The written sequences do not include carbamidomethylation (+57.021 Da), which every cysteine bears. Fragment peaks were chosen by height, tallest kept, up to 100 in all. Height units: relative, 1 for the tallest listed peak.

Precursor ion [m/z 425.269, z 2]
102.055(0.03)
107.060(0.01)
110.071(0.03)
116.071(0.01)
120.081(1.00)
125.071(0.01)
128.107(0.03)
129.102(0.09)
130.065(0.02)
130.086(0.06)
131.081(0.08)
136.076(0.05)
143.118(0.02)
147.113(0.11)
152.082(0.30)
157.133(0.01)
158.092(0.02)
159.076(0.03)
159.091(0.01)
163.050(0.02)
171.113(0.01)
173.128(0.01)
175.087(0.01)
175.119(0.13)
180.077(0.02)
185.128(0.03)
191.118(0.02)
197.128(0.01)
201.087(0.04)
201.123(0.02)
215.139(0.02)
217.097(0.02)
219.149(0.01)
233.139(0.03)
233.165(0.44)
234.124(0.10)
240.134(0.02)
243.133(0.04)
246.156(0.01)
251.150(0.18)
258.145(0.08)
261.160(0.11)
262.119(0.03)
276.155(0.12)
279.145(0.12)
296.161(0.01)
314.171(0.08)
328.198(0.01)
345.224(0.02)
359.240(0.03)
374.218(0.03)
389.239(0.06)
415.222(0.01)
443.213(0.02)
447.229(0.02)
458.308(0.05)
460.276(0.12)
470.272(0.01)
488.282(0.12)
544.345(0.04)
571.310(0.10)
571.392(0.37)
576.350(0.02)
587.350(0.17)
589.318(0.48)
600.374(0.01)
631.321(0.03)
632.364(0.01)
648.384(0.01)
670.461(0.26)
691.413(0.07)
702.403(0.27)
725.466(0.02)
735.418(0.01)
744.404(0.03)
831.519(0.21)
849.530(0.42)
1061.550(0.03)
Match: (+42.01)-HVLLAVR
Match confidence: 80%
Neutral mass: 848.523 Da
Annotated peaks:
  849.530 p
  571.392 y5
  152.082 a1
  670.461 y6
  251.150 a2
  175.119 y1
  279.145 b2
  458.308 y4
  374.218 b3-H2O
  110.071 Imm-H
  576.350 b5
  158.092 y1-NH3
  180.077 b1
  345.224 y3
  328.198 y3-NH3

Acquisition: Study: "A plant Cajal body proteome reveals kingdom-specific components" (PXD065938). The sample under study is from Nicotiana benthamiana. Formaldehyde-fixed leaves; FANS then FAPS of CoilinA-GFP particles, ultracentrifugation; or TurboID biotin labelling with streptavidin enrichment. SDS-PAGE in-gel digestion, C18 StageTips; nanoLC-MS/MS on Exploris 480 (top20 HCD) or Q Exactive HF (top7). Conditions of this sample: material: leaf nuclear fractions and isolated Cajal bodies; extract: fluorescence-activated sorted nuclei and particles, crosslink reversed; method: label-free, Orbitrap Exploris 480, top20 HCD; pooled peak list. Digestion enzyme: trypsin. Charge deconvolution was applied to those fragments whose charge was readable.